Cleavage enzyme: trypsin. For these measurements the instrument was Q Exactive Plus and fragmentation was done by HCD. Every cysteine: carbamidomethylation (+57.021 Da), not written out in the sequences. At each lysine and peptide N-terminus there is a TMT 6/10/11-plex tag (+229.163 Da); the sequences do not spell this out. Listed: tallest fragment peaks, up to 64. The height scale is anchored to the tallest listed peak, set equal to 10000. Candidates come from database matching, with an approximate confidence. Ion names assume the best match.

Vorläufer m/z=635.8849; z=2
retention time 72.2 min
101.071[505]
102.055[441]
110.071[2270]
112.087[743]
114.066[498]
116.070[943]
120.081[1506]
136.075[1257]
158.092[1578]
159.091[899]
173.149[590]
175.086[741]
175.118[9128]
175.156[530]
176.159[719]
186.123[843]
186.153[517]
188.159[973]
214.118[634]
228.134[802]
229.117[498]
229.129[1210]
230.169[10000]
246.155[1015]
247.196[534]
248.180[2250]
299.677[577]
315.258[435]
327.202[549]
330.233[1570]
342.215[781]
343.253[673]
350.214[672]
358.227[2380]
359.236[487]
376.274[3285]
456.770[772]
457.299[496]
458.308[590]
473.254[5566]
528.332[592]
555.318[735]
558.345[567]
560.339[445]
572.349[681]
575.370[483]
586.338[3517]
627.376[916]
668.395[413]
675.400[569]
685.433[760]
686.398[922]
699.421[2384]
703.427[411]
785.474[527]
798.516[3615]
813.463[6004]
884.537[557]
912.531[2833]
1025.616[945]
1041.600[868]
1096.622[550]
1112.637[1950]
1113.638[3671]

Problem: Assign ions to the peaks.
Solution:
mz,ion
101.07,imm Q
112.09,imm R-NH3
158.09,y1-NH3
175.12,y1
186.12,int. NV-CO
214.12,int. NV
228.13,int. LN
229.12,int. DL
229.13,y2-NH3
230.17,tag ion
246.16,y2
327.20,int. LNV
330.23,a1
342.22,y3-NH3
358.23,b1
359.24,y3
458.31,y4
473.25,b2
555.32,y5-NH3
558.35,a3
572.35,y5
586.34,b3
627.38,precursor-NH3^2+
685.43,y6
699.42,b4
785.47,a5
798.52,y7
813.46,b5
884.54,a6
912.53,b6
1025.62,b7

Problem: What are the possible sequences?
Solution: {"QDLLNVLAR": "near certain, 99%"}